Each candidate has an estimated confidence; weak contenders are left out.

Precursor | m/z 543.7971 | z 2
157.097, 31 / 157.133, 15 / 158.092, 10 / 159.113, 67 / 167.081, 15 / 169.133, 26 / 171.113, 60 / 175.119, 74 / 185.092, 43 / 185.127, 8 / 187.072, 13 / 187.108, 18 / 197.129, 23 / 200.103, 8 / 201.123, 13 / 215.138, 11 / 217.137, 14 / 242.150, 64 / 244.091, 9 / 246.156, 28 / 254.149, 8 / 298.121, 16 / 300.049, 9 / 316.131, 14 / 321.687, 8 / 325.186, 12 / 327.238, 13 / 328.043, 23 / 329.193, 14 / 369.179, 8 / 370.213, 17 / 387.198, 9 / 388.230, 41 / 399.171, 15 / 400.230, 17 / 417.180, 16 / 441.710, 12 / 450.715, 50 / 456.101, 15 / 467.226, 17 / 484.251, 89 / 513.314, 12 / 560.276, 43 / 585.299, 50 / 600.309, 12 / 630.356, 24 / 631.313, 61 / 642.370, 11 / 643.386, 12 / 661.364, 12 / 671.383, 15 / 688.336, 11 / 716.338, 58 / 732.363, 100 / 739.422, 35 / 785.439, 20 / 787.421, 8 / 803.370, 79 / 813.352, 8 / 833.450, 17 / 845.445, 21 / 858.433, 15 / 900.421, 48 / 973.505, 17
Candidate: LGALTAGDAAAR (prob. 0.99)
Modified residues: none
Precursor error: -3.0 ppm
Share of listed intensity explained: 32%
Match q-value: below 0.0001
From protein: Glycosyl transferase, group 2 family protein (SPO0843, Q5LV59)
Species: Ruegeria pomeroyi
Neutral mass: 1085.580 Da
Residues whose order the peaks leave open: G7-D8
Assigned peaks:
157.097, 31 <?> / 157.133, 15 <?> / 158.092, 10 <y1-17> / 159.113, 67 <?> / 167.081, 15 <?> / 169.133, 26 <?> / 171.113, 60 <b2> / 175.119, 74 <y1> / 185.092, 43 <?> / 185.127, 8 <?> / 187.072, 13 <?> / 187.108, 18 <?> / 197.129, 23 <?> / 200.103, 8 <?> / 201.123, 13 <?> / 215.138, 11 <?> / 217.137, 14 <?> / 242.150, 64 <b3> / 244.091, 9 <internal-AGD> / 246.156, 28 <y2> / 254.149, 8 <?> / 298.121, 16 <?> / 300.049, 9 <?> / 316.131, 14 <?> / 321.687, 8 <?> / 325.186, 12 <?> / 327.238, 13 <?> / 328.043, 23 <?> / 329.193, 14 <?> / 369.179, 8 <?> / 370.213, 17 <?> / 387.198, 9 <?> / 388.230, 41 <y4> / 399.171, 15 <?> / 400.230, 17 <?> / 417.180, 16 <?> / 441.710, 12 <?> / 450.715, 50 <?> / 456.101, 15 <?> / 467.226, 17 <?> / 484.251, 89 <?> / 513.314, 12 <?> / 560.276, 43 <y6> / 585.299, 50 <?> / 600.309, 12 <?> / 630.356, 24 <?> / 631.313, 61 <y7> / 642.370, 11 <?> / 643.386, 12 <?> / 661.364, 12 <?> / 671.383, 15 <?> / 688.336, 11 <?> / 716.338, 58 <?> / 732.363, 100 <y8> / 739.422, 35 <?> / 785.439, 20 <?> / 787.421, 8 <?> / 803.370, 79 <?> / 813.352, 8 <?> / 833.450, 17 <?> / 845.445, 21 <y9> / 858.433, 15 <?> / 900.421, 48 <?> / 973.505, 17 <y11>
Probable second peptide in the scan: SVPSMTPPDR/2 at m/z 543.77, with 187.108 = b2, 387.198 = y3, 484.251 = y4, 585.299 = y5, 716.338 = y6, 803.370 = y7, 900.421 = y8

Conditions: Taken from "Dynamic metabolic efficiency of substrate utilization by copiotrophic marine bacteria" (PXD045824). The study's record names Alteromonas macleodii and Ruegeria pomeroyi DSS-3. Sample details: strain: DSS-3; material: cells; medium: acetate. Protease: trypsin. Analysis was carried out on Orbitrap Fusion.